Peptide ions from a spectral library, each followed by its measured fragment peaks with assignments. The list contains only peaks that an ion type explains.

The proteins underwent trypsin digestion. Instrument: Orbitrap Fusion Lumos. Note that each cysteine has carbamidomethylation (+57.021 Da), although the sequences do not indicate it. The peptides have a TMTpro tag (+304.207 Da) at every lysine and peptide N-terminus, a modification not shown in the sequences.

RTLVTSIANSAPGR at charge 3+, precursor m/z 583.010
305.214 = 34 "whole tag"
312.165 = 52 "y3-NH3"
329.192 = 27 "y3"
481.801 = 32 "b6++"
487.262 = 33 "y5"
538.344 = 35 "b7++"
573.855 = 38 "b8++"
577.337 = 35 "parent-NH3+++"
601.306 = 48 "y6"
630.885 = 30 "b9++"
658.420 = 20 "b3-NH3"
672.341 = 100 "y7"
674.396 = 34 "b10++"
785.426 = 37 "y8"
872.457 = 30 "y9"
973.508 = 39 "y10"
1072.573 = 25 "y11"
Confidence: 99%